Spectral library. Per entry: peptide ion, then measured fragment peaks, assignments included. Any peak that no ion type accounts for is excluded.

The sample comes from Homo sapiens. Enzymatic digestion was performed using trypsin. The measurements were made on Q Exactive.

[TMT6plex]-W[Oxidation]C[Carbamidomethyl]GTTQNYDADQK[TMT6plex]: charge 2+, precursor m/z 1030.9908
1557.640  0.01 [b11]
1540.609  0.03 [b11-NH3]
1093.488  0.04 [b7]
1082.521  0.02 [y7]
979.447  0.04 [b6]
968.479  0.03 [y6]
851.385  0.03 [b5]
823.395  0.01 [a5]
805.424  0.05 [y5]
750.342  0.07 [b4]
722.352  0.06 [a4]
690.399  0.17 [y4]
649.297  0.05 [b3]
619.360  0.04 [y3]
592.276  0.08 [b2]
564.284  0.05 [a2]
504.334  0.39 [y2]
487.307  0.10 [y2-NH3]
486.325  0.04 [y2-H2O]
432.245  0.16 [b1]
404.250  0.05 [a1]
376.276  0.18 [y1]
230.170  1.00 [cleaved tag]
Probability: 90%